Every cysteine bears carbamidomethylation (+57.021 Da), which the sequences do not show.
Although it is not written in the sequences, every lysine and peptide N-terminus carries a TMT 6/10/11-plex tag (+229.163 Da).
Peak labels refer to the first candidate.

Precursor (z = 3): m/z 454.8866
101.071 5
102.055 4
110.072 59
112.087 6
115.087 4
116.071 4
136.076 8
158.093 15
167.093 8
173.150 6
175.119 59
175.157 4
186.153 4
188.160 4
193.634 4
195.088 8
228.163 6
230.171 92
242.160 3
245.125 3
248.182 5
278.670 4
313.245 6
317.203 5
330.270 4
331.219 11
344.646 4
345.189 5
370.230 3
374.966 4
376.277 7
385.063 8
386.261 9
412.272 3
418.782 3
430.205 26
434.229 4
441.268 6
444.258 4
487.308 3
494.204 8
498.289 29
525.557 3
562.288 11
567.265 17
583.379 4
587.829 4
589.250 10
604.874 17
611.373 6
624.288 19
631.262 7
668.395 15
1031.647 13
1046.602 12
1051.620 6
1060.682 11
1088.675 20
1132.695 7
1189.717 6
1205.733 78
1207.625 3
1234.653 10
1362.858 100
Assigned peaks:
y1	175.119
y4	494.204
y5	631.262
y6++	344.646
b2	434.229
b4	562.288
y1-NH3	158.093
y4-CH4SO	430.205
y5-CH4SO	567.265
y6-CH4SO	624.288
b2-CH4SO	370.230
b3-CH4SO	441.268
b4-CH4SO	498.289
b5-CH4SO	611.373
b6-CH4SO	668.395
imm H	110.072
imm R-NH3	112.087
intact tag	230.171
Top hit: M(ox)GAGLGHGM(ox)DR
Confidence: very high
Could also be: none
Molecular formula: C51[13C]4H92N17[15N]O18S2 | Calculated monoisotopic mass: 1361.6383 Da | Precursor mass error: -0.2 ppm | Share of listed intensity explained: 46% | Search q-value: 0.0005 | Measured neutral mass: 1361.638 Da | Residues the ladder does not order: M1-G2, A3-G4, G8-D10

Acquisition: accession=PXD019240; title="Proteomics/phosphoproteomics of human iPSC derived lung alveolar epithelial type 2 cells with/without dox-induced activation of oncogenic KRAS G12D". The sample was sourced from Homo sapiens. Sample conditions: strain: iPSC line with NKX2-1 GFP and SFTPC tdTomato reporters; material: iPSC-derived alveolar epithelial type 2 cells; genotype: doxycycline-inducible KRAS G12D in AAVS1; extract: whole proteome; tmt mix: doxycycline vs vehicle. Proteins were proteolysed with trypsin. Tandem mass spectra were obtained on Q Exactive HF-X. Multiply charged fragments may be listed at their singly charged m/z, since the data were charge-deconvoluted.